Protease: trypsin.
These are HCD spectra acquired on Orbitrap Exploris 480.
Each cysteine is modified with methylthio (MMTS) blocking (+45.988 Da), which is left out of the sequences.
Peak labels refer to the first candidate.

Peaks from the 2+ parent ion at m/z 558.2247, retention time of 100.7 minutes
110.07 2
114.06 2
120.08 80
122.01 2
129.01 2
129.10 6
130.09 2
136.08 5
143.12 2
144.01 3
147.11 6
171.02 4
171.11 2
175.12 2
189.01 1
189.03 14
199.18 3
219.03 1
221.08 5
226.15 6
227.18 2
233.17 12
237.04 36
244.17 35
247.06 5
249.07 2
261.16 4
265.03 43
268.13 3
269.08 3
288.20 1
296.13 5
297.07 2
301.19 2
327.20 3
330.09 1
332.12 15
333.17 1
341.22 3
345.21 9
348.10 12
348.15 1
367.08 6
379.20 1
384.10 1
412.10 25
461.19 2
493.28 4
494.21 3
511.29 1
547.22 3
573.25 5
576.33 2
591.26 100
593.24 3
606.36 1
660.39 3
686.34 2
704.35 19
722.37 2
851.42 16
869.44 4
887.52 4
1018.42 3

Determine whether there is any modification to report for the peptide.
No, there is none to report.

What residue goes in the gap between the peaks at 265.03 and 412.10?
The match is phenylalanine (F): gap 147.07, residue mass 147.07.

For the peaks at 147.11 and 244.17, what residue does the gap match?
The distance between the peaks is 97.06, which fits the residue mass of proline (P), 97.05.

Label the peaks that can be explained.
m/z 120.08: imm. F
m/z 129.10: y1-H2O
m/z 130.09: y1-NH3
m/z 147.11: y1
m/z 226.15: y2-H2O
m/z 233.17: FI-CO internal
m/z 237.04: a2
m/z 244.17: y2
m/z 247.06: PC internal
m/z 261.16: FI internal
m/z 265.03: b2
m/z 269.08: CF-CO internal
m/z 296.13: y5++
m/z 297.07: CF internal
m/z 327.20: y3-H2O
m/z 330.09: PCT-H2O internal
m/z 345.21: y3
m/z 348.10: PCT internal
m/z 384.10: a3
m/z 412.10: b3
m/z 461.19: IPCT internal
m/z 494.21: y4
m/z 573.25: y5-H2O
m/z 591.26: y5
m/z 686.34: y6-H2O
m/z 704.35: y6
m/z 851.42: y7

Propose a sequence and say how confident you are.
DCFIPCTPK
Reliability: confident

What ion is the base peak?
That peak, m/z 591.26, is y5: the last 5 residues (PCTPK), charge 1+.

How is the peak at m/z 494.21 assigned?
m/z 494.21 represents y4, namely the last 4 residues (CTPK), charge 1+.

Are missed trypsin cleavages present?
No missed cleavages.